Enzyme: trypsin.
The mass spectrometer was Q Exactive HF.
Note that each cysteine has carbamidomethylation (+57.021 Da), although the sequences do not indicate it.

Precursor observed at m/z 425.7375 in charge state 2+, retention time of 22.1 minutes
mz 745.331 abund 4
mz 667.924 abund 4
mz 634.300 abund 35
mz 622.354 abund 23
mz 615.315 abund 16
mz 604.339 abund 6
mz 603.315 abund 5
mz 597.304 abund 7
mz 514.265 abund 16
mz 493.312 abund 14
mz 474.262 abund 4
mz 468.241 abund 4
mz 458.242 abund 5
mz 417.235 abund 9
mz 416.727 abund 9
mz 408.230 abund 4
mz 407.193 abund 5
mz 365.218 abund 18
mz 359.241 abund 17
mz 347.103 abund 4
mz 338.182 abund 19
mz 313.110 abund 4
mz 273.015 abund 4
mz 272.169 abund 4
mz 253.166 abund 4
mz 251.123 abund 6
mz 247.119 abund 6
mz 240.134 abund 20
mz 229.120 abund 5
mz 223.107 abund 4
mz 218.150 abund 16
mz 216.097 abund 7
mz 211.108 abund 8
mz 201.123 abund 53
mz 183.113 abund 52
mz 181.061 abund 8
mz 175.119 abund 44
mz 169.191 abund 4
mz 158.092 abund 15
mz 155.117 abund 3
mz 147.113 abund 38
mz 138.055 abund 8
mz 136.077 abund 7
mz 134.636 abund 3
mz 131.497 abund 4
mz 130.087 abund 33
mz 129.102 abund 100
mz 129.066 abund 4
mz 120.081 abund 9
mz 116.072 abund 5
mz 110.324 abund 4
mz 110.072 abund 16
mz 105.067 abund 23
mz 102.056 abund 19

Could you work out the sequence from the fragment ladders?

Neutral precursor mass: 849.460 Da, from m/z 425.7375 at charge 2+.

Starting from water plus a proton (19.018), the y series reads from the C-terminus:
y1 147.113: +128.095 = K
y2 218.150: +71.037 = A
y3 365.218: +147.068 = F
y4 493.312: +128.094 = K
y5 622.354: +129.042 = E
From the last y ion to the intact peptide (MH+): 228.11 = tentatively D + L/I, or E + V, order unknown

Reading, N- to C-terminus: <gap 228.11>EKFAK (unresolved stretches are given as masses).

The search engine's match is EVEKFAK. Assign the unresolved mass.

Gap 228.11 -> EV (228.111)
Calculated mass 849.460 Da; observed 849.460 Da.

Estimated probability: 99%
Fragment matches:
| m/z | ion |
|---|---|
| 102.056 | a1+ |
| 120.081 | imm. F |
| 129.102 | y1-H2O+ |
| 130.087 | y1-NH3+ |
| 147.113 | y1+ |
| 201.123 | a2+ |
| 211.108 | b2-H2O+ |
| 218.150 | y2+ |
| 229.120 | b2+ |
| 365.218 | y3+ |
| 416.727 | prec-H2O++ |
| 468.241 | b4-H2O+ |
| 493.312 | y4+ |
| 604.339 | y5-H2O+ |
| 615.315 | b5-H2O+ |
| 622.354 | y5+ |